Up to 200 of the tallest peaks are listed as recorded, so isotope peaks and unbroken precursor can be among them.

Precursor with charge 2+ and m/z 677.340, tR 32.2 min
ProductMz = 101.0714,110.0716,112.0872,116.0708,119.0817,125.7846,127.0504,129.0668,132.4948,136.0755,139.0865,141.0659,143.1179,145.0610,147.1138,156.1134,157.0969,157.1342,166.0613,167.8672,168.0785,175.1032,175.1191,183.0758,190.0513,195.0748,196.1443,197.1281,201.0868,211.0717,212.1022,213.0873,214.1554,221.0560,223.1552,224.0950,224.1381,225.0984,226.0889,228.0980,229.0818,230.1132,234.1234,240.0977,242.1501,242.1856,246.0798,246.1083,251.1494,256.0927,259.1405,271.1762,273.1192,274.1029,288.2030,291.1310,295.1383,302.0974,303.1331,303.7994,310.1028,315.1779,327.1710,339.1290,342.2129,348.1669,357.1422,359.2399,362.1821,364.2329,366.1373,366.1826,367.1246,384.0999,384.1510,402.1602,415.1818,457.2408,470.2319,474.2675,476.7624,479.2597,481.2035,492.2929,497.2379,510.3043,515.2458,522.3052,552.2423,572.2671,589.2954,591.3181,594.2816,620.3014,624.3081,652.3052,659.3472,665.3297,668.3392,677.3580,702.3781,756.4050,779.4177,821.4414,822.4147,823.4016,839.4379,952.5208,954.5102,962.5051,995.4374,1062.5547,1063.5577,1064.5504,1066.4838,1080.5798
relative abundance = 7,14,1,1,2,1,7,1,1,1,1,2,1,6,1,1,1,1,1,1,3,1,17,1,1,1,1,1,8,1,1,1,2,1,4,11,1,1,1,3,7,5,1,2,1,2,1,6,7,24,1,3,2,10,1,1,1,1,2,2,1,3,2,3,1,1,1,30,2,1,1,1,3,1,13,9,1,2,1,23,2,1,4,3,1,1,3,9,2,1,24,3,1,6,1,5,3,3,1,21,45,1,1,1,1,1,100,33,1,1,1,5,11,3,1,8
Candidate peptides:
* (+57.02)-DTQLHLDDALR	90%
Modifications: carbamidomethylation on the N-terminus; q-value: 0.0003; Measured neutral mass: 1352.665 Da; Residues whose order the peaks leave open: none
Peaks accounted for:
ion	m/z
Q immonium	101.0714
H immonium	110.0716
R-NH3 immonium	112.0872
a1+	145.0610
y1+	175.1191
internal TQ-H2O	212.1022
internal QL-CO	214.1554
internal LH-CO	223.1552
internal TQ	230.1132
internal QL	242.1501
a2+	246.1083
internal LH	251.1494
b2-H2O+	256.0927
y2-NH3+	271.1762
b2+	274.1029
y2+	288.2030
internal DDA	302.0974
y3-NH3+	342.2129
y3+	359.2399
internal LHL	364.2329
b3-H2O+	384.1510
b3+	402.1602
internal LDDA	415.1818
y4-NH3+	457.2408
y4+	474.2675
y8++	476.7624
internal LHLD	479.2597
internal HLDD	481.2035
internal QLHL	492.2929
b4-H2O+	497.2379
b4+	515.2458
y5-NH3+	572.2671
y5+	589.2954
y10++	591.3181
a5+	624.3081
b5+	652.3052
precursor-H2O++	668.3392
y6+	702.3781
y7-NH3+	822.4147
y7+	839.4379
y8+	952.5208
b8+	995.4374
y9-NH3+	1063.5577
b9+	1066.4838
y9+	1080.5798

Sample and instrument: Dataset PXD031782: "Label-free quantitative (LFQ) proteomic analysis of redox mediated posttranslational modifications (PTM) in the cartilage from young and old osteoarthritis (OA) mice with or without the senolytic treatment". Taxonomy: Mus musculus. Experimental condition: strain: C57BL/6; material: knee joint cartilage; health: osteoarthritis (anterior cruciate ligament transection). The digestion used trypsin. MS instrument: Q Exactive HF.